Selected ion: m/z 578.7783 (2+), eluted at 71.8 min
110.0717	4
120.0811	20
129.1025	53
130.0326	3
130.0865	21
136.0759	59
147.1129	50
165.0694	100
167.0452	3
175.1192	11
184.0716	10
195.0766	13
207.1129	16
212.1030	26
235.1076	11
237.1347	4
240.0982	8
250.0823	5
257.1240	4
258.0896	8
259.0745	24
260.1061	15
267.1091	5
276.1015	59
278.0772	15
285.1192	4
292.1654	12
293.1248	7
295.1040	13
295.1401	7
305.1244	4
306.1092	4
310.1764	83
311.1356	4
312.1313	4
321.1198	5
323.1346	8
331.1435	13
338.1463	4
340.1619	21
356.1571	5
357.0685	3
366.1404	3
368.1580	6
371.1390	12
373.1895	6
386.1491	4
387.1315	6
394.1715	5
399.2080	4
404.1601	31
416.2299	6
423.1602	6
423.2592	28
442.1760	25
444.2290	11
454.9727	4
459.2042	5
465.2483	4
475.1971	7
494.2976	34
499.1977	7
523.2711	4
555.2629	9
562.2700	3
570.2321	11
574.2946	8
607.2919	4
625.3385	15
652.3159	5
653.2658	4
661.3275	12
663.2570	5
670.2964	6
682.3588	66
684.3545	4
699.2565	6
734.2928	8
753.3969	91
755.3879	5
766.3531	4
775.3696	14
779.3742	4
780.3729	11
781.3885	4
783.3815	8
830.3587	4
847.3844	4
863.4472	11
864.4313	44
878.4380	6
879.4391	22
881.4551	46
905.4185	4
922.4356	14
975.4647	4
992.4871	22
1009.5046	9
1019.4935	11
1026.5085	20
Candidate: M[Oxidation]QQAGMALYK - very strong
Formula: C49H81N13O15S2
Intensity explained: 60%
Bonds covered: 9 of 9
Neutral mass: 1155.542 Da
Ion assignments:
147.1129: y1
310.1764: y2
423.2592: y3
494.2976: y4
625.3385: y5
682.3588: y6
753.3969: y7
881.4551: y8
1009.5046: y9
276.1015: b2
404.1601: b3
475.1971: b4
663.2570: b6
734.2928: b7
847.3844: b8
129.1025: y1-H2O
130.0865: y1-NH3
292.1654: y2-H2O
864.4313: y8-NH3
992.4871: y9-NH3
212.1030: b2-CH4SO
258.0896: b2-H2O
259.0745: b2-NH3
340.1619: b3-CH4SO
386.1491: b3-H2O
387.1315: b3-NH3
670.2964: b7-CH4SO
783.3815: b8-CH4SO
830.3587: b8-NH3
257.1240: internal QQ
260.1061: internal AGM
331.1435: internal AGMA
373.1895: internal GMAL
136.0759: immonium Y

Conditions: The material is from Homo sapiens. Sample conditions: strain: HEK293T; material: cells; method: Q Exactive, data-dependent MS/MS. Digestion enzyme: trypsin. Method used for fragmentation: HCD.